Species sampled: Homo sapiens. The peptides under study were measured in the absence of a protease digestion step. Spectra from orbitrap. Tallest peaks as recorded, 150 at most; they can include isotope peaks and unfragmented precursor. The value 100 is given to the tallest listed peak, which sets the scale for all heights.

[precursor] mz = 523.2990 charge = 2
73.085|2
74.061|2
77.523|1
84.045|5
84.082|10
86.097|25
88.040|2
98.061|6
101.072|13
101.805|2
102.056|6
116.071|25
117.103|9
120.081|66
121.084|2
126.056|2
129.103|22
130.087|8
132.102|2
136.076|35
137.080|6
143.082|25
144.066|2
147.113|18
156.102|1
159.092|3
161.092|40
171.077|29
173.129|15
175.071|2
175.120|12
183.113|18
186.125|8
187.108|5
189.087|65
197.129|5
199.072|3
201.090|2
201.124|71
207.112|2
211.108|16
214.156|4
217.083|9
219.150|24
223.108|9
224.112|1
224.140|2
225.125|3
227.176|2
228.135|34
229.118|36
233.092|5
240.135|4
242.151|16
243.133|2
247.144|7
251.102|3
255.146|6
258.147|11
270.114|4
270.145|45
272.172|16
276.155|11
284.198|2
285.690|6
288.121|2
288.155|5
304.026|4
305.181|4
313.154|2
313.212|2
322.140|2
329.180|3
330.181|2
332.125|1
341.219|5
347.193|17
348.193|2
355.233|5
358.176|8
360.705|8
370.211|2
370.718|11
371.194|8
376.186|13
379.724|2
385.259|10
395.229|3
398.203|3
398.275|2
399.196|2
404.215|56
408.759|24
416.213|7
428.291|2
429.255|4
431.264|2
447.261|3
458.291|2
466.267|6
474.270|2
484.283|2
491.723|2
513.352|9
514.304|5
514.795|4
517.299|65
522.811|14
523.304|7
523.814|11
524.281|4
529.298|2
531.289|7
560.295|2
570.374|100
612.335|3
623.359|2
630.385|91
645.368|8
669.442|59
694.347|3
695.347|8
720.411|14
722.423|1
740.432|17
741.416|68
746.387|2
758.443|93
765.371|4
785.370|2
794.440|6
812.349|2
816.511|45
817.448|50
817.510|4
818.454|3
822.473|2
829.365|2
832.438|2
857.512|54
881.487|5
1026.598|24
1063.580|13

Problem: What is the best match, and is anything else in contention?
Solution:
1. STVQILGAEK (0.99)

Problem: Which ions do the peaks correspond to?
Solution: [(758.443, "y7"), (630.385, "y6"), (201.124, "internal TV"), (741.416, "y7-NH3"), (517.299, "y5"), (189.087, "b2"), (404.215, "y4"), (857.512, "y8"), (270.145, "b3-H2O"), (161.092, "a2"), (228.135, "internal VQ"), (171.077, "b2-H2O"), (86.097, "imm L/I"), (129.103, "y1-H2O"), (183.113, "internal TV-H2O"), (147.113, "y1"), (347.193, "y3"), (740.432, "y7-H2O"), (242.151, "internal QI"), (173.129, "internal TV-CO"), (101.072, "imm Q"), (276.155, "y2"), (370.718, "y7-H2O^2"), (258.147, "y2-H2O"), (84.082, "imm K-NH3"), (371.194, "internal LGAE"), (130.087, "y1-NH3"), (416.213, "b4"), (102.056, "imm E"), (288.155, "b3"), (355.233, "internal QIL"), (341.219, "internal VQI"), (84.045, "imm E-H2O"), (214.156, "internal QI-CO"), (429.255, "y8^2"), (329.180, "y3-H2O"), (398.203, "b4-H2O"), (529.298, "b5"), (74.061, "imm T"), (330.181, "y3-H2O M+1"), (348.193, "y3 M+1"), (284.198, "internal ILG"), (379.724, "y7^2"), (227.176, "internal IL")]